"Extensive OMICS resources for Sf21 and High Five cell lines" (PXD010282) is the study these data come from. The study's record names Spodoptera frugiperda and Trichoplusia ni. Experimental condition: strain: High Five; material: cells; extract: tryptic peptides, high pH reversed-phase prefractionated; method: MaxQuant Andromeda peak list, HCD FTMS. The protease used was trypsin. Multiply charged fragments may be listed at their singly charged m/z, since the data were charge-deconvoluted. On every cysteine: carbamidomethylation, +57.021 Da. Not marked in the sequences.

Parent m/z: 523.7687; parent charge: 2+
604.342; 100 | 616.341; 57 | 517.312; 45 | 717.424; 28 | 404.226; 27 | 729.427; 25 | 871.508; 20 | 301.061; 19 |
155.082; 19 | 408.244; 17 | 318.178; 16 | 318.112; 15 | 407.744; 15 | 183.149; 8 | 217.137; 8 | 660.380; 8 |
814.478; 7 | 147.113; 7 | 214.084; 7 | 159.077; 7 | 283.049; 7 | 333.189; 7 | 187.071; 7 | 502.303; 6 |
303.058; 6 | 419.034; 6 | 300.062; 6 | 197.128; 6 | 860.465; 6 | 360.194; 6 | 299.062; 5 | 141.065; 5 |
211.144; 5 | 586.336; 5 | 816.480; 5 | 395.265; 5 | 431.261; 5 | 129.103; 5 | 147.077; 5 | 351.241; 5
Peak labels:
  147.113 y1 +K
  318.178 y3 +NG
  431.261 y4 +L
  502.303 y5 +A
  616.341 y6 +N
  729.427 y7 +I
  860.465 y8 +M
  187.071 b2 +AD
  318.112 b3 +M
  129.103 y1-H2O
  159.077 a2
Call: ADMINALNGK
Assignment confidence: confident, 99%
Calculated mass: 1045.5226 Da | Precursor mass error: +0.2 ppm | Share of listed intensity explained: 27% | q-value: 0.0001 | Protein: DNA polymerase alpha subunit B (LOC113498921, A0A7E5W2Z9) | Protein positions: 325-334 | Observed mass: 1045.523 Da | Order not shown by the fragments: A1-D2, N8-G9